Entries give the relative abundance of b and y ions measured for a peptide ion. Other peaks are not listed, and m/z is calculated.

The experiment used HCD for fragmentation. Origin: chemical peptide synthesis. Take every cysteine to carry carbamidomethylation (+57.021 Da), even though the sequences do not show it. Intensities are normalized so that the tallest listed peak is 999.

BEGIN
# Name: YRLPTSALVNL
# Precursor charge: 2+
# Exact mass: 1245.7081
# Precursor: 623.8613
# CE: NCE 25
mass,abundance,assignment
1001.578,999,b9
902.509,809,b8
246.145,619,y2
451.758,410,b8++
789.425,360,b7
501.293,320,b9++
395.216,190,b7++
558.314,150,b10++
345.213,130,y3
1115.621,80,b10
132.102,40,y1
320.172,40,b2
433.256,40,b3
631.356,40,b5
718.388,40,b6
458.297,30,y4
814.467,20,y8
927.551,20,y9
END

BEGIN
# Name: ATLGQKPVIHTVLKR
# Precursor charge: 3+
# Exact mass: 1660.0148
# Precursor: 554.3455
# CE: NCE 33
mass,abundance,assignment
616.414,999,y5
688.430,949,y12++
1062.678,859,y9
531.843,619,y9++
753.473,519,y6
744.972,509,y13++
173.092,460,b2
595.890,430,y10++
175.119,370,y1
377.240,370,y6++
515.366,360,y4
908.556,270,b9
795.472,210,b8
679.911,200,b13++
416.298,180,y3
523.311,150,b10++
433.782,130,y7++
866.557,120,y7
573.835,90,b11++
303.214,80,y2
343.198,70,b4
471.256,60,b5
659.919,60,y11++
308.711,50,y5++
965.625,40,y8
483.316,30,y8++
1190.773,30,y10
398.240,20,b8++
END

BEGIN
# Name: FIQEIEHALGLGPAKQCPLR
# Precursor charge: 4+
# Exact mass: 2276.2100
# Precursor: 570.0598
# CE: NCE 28
mass,abundance,assignment
570.321,999,y10++
673.026,760,y18+++
630.340,304,y17+++
261.160,239,b2
598.832,239,y11++
710.721,174,y19+++
513.779,152,y9++
690.893,152,y13++
759.422,152,y14++
655.374,130,y12++
823.943,130,y15++
880.485,130,y16++
485.269,109,y8++
587.326,109,y16+++
175.119,65,y1
506.617,65,y14+++
545.286,65,y4
945.007,65,y17++
385.256,43,y3
389.218,43,b3
626.340,43,b11++
631.345,43,b5
801.440,43,y6
969.530,43,y8
1026.551,43,y9
END

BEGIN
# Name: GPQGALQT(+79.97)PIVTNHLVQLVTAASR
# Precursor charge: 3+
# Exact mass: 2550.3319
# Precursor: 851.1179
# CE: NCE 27
mass,abundance,assignment
859.999,999,y16++
1135.107,529,y21++
1071.078,420,y19++
944.552,390,y9
804.401,310,b15++
524.283,290,b6
950.506,230,y17++
1057.636,230,y10
411.199,210,b5
705.397,200,y13++
652.341,180,b7
754.931,170,y14++
717.425,160,y7
833.355,160,b8
1106.596,150,y20++
1014.536,140,y18++
505.273,130,y5
604.341,130,y6
747.859,130,b14++
853.935,110,b16++
283.140,100,b3
155.081,80,b2
974.506,80,b18++
340.162,70,b4
597.851,60,y11++
654.873,60,y12++
1043.492,60,b10
END

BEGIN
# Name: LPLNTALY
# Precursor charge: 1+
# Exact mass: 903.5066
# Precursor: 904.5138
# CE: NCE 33
mass,abundance,assignment
610.356,999,b6
211.144,709,b2
438.271,500,b4
539.319,300,b5
723.440,220,b7
324.228,200,b3
791.430,190,y7
182.081,110,y1
295.165,100,y2
581.293,40,y5
END

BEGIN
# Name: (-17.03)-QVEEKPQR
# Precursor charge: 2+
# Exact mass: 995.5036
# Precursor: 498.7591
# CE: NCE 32
mass,abundance,assignment
400.230,999,y3
528.325,230,y4
657.368,140,y5
175.119,130,y1
329.188,110,y5++
340.150,110,b3
211.108,100,b2
264.666,80,y4++
786.410,80,y6
393.709,70,y6++
303.178,40,y2
469.193,20,b4
822.399,20,b7
694.341,10,b6
END

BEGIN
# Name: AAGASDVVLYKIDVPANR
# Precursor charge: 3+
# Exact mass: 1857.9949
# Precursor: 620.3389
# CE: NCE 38
mass,abundance,assignment
556.320,999,y5
457.252,589,y4
784.431,509,y7
1075.589,470,y9
200.103,450,b3
671.336,430,b8
912.526,430,y8
143.081,420,b2
1188.674,370,y10
1287.742,150,y11
175.119,110,y1
136.074,100,immonium Y
456.767,100,y8++
538.298,80,y9++
644.375,60,y11++
271.140,50,b4
360.199,50,y3
594.835,50,b12++
794.938,40,y14++
289.162,20,y2
693.909,20,y12++
229.130,10,y4++
858.968,10,y16++
END

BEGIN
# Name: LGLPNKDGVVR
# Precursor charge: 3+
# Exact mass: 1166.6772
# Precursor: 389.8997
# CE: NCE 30
mass,abundance,assignment
442.751,999,y8++
545.304,280,y5
430.277,250,y4
175.119,120,y1
884.495,120,y8
171.113,110,b2
274.187,110,y2
787.442,110,y7
373.256,30,y3
499.293,30,y9++
284.197,20,b3
312.197,20,b6++
337.203,20,y6++
394.225,20,y7++
673.399,20,y6
END

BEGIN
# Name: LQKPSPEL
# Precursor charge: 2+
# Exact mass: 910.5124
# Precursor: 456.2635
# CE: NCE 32
mass,abundance,assignment
670.377,999,y6
358.197,909,y3
542.282,609,y5
242.150,549,b2
132.102,529,y1
780.425,320,b7
798.436,270,y7
554.330,170,b5
445.229,150,y4
390.716,120,b7++
326.195,100,b6++
467.298,70,b4
370.245,50,b3
261.145,40,y2
234.152,20,b4++
END

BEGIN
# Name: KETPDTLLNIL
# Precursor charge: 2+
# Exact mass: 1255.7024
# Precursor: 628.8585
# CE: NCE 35
mass,abundance,assignment
1012.531,999,b9
785.404,979,b7
898.488,490,b8
245.186,440,y2
132.102,350,y1
672.320,320,b6
359.193,250,b3
258.145,110,b2
571.272,110,b5
393.206,80,b7++
449.748,80,b8++
563.311,80,b10++
506.769,40,b9++
1125.615,30,b10
336.664,20,b6++
END